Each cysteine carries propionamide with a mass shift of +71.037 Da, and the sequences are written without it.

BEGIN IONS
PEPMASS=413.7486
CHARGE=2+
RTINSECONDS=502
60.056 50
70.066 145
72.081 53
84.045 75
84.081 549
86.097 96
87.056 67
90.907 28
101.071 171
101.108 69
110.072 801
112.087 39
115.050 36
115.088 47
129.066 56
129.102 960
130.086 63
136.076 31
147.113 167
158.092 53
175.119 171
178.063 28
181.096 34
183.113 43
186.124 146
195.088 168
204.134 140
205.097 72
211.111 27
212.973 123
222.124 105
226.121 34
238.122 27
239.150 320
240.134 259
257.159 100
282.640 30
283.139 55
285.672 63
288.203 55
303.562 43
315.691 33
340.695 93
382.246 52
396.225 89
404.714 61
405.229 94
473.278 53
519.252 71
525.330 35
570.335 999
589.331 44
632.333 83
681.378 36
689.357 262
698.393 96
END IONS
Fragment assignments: imm P at 70.066 | imm Q-NH3 at 84.045 | imm K-NH3 at 84.081 | imm L/I at 86.097 | imm Q at 101.071 | a1 at 101.108 | imm R-NH3 at 112.087 | y1-NH3 at 158.092 | y1 at 175.119 | b2-H2O at 239.150 | b2-NH3 at 240.134 | b2 at 257.159 | internal QPG at 283.139 | y5²⁺ at 285.672 | y2 at 288.203 | internal PGQL at 396.225 | y4 at 473.278 | y5 at 570.335 | y6 at 698.393
ID: KQPGQLR
Match confidence: 99%
Calculated mass: 825.4821 Da
Precursor mass error: +0.7 ppm
Explained intensity: 45%
Bond coverage: 5 of 6
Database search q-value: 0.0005
Precursor neutral mass: 825.483 Da
Residues whose order the peaks leave open: G4-Q5

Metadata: Source species: Bos taurus. The protease here was trypsin. Acquisition instrument: Q Exactive HF.